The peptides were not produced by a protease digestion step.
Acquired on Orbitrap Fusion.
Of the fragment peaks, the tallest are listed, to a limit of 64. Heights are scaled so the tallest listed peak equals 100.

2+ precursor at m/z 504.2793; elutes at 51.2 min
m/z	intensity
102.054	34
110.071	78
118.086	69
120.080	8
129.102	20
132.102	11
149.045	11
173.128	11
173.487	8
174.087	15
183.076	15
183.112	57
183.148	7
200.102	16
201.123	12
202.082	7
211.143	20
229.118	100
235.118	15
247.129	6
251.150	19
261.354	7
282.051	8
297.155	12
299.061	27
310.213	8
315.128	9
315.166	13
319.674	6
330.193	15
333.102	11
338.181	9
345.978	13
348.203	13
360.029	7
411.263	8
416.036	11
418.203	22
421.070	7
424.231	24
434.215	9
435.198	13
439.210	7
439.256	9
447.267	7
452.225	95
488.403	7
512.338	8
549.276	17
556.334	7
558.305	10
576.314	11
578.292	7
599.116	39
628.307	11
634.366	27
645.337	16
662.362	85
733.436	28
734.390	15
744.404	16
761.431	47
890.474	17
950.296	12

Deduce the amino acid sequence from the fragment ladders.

A precursor at m/z 504.2793 with charge 2+ means a neutral mass of 1006.544 Da.

We read the y series from the C-terminus, starting from water plus a proton (19.018):
y1 118.086: +99.068 = V
y2 247.129: +129.043 = E
y(n) 556.334: +309.205 = an open gap
From the final y ion to the whole peptide (MH+): 451.22 = an open gap

Starting from a proton (1.007), the b series reads from the N-terminus:
b2 202.082: +201.075 = a gap that could be N + S
b3 315.166: +113.084 = L/I
b4 452.225: +137.059 = H
b5 549.276: +97.051 = P
b6 662.362: +113.086 = L/I
b7 761.431: +99.069 = V
b8 890.474: +129.043 = E
Delta (MH+ - H2O - last b): 99.07 = V

Partial sequence: [201.075 Da]LHPLVEV. Mass does not tell L from I, so L stands for either.

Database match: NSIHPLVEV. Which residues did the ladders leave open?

201.075: NS, 201.075 by calculation
The whole peptide comes to 1006.545 Da, against 1006.544 measured.

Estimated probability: 0.99
Assignments: 118.086 (y1 +V) | 247.129 (y2 +E) | 556.334 (y5 +PLV) | 202.082 (b2 +NS) | 315.166 (b3 +I) | 452.225 (b4 +H) | 549.276 (b5 +P) | 662.362 (b6 +L) | 761.431 (b7 +V) | 890.474 (b8 +E) | 229.118 (y2-H2O) | 297.155 (b3-H2O) | 434.215 (b4-H2O) | 435.198 (b4-NH3) | 645.337 (b6-NH3) | 744.404 (b7-NH3) | 174.087 (a2) | 424.231 (a4) | 634.366 (a6) | 733.436 (a7) | 173.128 (int. SI-CO) | 183.112 (int. SI-H2O) | 183.148 (int. PL-CO) | 201.123 (int. SI) | 211.143 (int. PL) | 235.118 (int. HP) | 251.150 (int. IH) | 310.213 (int. PLV) | 338.181 (int. SIH) | 348.203 (int. IHP) | 439.256 (int. PLVE) | 102.054 (imm E) | 110.071 (imm H)